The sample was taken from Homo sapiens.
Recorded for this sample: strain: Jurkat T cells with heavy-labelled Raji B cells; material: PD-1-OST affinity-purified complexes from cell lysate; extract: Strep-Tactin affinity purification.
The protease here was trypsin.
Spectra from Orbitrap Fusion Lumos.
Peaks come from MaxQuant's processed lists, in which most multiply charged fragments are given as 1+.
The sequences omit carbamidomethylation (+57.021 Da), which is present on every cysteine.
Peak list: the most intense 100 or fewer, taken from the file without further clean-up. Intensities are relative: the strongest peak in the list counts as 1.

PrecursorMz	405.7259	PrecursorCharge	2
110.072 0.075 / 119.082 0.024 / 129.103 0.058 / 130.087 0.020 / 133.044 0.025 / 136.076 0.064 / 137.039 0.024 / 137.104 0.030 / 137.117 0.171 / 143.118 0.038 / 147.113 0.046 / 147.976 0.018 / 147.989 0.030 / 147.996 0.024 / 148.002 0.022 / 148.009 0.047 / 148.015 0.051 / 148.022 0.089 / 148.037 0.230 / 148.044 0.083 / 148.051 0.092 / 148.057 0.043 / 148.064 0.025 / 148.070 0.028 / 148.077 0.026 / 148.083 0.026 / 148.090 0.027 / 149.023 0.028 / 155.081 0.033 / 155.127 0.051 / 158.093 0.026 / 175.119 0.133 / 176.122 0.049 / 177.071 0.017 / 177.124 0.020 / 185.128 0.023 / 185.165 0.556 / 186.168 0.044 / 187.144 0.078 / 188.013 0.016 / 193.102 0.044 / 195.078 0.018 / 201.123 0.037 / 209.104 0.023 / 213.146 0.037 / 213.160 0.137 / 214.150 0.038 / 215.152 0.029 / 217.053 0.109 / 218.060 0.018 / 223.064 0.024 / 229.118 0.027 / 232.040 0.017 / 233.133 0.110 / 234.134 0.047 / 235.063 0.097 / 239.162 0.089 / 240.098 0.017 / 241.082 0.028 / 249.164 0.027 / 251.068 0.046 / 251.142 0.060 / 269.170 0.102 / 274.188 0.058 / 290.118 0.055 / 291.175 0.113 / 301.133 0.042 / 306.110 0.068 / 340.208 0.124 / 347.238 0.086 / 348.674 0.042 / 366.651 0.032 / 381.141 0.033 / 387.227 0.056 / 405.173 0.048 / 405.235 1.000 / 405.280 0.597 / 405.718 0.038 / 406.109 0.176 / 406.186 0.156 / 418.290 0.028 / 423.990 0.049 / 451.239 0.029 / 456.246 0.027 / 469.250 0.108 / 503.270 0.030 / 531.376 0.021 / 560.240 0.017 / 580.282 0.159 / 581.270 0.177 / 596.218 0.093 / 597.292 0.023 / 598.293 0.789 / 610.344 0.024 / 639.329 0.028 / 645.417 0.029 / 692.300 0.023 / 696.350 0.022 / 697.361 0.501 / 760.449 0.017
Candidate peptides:
#1 IVEEANK(+8): firm
Theoretical neutral mass: 809.4374 Da
Error: -0.2 ppm
Share of listed intensity explained: 35%
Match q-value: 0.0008
Protein: Heme oxygenase 2 (HMOX2, P30519)
Residues: 219-225
Taxon: Homo sapiens
Order not shown by the fragments: none
Annotation: y1+ +K(+8) (155.13), y2+ +N (269.17), y3+ +A (340.21), y4+ +E (469.25), y5+ +E (598.29), y6+ +V (697.36), b2+ +IV (213.16), y1-H2O+ (137.12), y4-H2O+ (451.24), y5-H2O+ (580.28), y5-NH3+ (581.27), a2+ (185.17), internal-VE-CO (201.12), internal-VE (229.12), a2+ 13C (186.17)